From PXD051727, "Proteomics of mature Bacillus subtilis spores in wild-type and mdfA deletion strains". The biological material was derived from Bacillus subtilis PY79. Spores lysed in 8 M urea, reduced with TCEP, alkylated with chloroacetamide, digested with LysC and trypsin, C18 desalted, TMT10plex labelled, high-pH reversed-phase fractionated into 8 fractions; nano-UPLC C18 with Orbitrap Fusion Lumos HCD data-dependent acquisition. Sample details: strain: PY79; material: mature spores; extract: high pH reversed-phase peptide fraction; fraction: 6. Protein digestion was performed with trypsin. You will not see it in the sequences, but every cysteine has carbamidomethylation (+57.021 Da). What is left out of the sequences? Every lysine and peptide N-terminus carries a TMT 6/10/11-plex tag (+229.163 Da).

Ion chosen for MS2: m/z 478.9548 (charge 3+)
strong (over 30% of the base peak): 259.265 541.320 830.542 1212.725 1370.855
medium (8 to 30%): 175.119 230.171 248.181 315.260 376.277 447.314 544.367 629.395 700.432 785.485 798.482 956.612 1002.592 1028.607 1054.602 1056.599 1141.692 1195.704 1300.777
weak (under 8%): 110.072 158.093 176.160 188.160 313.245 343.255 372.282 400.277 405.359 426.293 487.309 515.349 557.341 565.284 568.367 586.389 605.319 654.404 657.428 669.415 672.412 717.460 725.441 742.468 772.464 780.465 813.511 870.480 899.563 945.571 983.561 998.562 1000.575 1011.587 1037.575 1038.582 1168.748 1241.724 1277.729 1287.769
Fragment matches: y(1) (175.119), y(4) (717.460), y(5) (830.542), y(6) (945.571), b(1) (343.255), b(3) (605.319), y(1)-NH3 (158.093), y(2)-NH3 (515.349), y(3)-NH3 (629.395), y(4)-NH3 (700.432), y(5)-NH3 (813.511), y(7)-CH4SO (1028.607), b(2)-CH4SO (426.293), b(3)-CH4SO (541.320), b(4)-CH4SO (654.404), b(5)-CH4SO (725.441), a(1) (315.260), intact tag (230.171)
Top candidate: LM[+15.9949]DIANKR
How sure: confident, 99%
Modifications: oxidation on M2 | Molecular formula: C56[13C]8H113N15[15N]2O17S | Monoisotopic mass: 1433.8430 Da | Precursor error: -0.3 ppm | Matched intensity: 31% | Bond coverage: 5 of 7 | Protein's organism: Bacillus subtilis | Neutral mass: 1433.843 Da | Stretches of unproven order: A5-K7